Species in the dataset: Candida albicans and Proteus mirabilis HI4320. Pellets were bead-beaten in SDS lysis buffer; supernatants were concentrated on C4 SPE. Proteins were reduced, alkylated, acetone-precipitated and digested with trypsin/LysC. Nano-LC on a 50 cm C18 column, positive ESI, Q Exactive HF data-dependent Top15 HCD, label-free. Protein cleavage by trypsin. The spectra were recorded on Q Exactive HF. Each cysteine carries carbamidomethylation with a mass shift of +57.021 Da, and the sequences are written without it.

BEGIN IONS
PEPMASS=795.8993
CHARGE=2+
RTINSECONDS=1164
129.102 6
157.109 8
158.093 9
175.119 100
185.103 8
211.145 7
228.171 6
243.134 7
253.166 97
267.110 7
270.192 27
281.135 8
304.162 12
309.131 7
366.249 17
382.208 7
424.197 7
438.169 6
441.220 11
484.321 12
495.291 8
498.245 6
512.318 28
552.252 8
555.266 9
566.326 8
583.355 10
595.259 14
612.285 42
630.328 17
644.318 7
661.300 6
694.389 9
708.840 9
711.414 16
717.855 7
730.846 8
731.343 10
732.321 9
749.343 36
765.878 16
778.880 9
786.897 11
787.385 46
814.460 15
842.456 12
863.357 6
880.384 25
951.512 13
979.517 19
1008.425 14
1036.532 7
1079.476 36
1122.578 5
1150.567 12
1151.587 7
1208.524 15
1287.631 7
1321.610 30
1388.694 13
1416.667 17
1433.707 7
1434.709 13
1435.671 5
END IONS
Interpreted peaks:
y1-H2O: 157.11
y1-NH3: 158.09
y1: 175.12
internal LE: 243.13
b2-NH3: 253.17
internal HE: 267.11
b2: 270.19
y2: 304.16
internal HGGG: 309.13
b3-NH3: 366.25
y3-NH3: 424.20
y3: 441.22
a4: 484.32
b4-NH3: 495.29
y4: 498.25
b4: 512.32
y5: 555.27
b5-NH3: 566.33
b5: 583.36
y6-NH3: 595.26
y6: 612.29
b12++: 644.32
y12++: 661.30
b6-NH3: 694.39
b13++: 708.84
b6: 711.41
y13-NH3++: 730.85
y7-H2O: 731.34
y7-NH3: 732.32
y7: 749.34
precursor-H2O++: 786.90
precursor-NH3++: 787.39
a7: 814.46
b7: 842.46
y8-NH3: 863.36
y8: 880.38
a8: 951.51
b8: 979.52
y9: 1008.43
b9: 1036.53
y10: 1079.48
a11: 1122.58
b11: 1150.57
y11: 1208.52
b12: 1287.63
y12: 1321.61
b13: 1416.67
Putative peptide: IRLEAQMHGGGHER
Estimated confidence: very high, 99%
PTMs: none
Calculated mass: 1589.7845 Da
Error: -0.3 ppm
Share of listed intensity explained: 85%
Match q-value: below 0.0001
Neutral mass: 1589.784 Da
Stretches of unproven order: I1-R2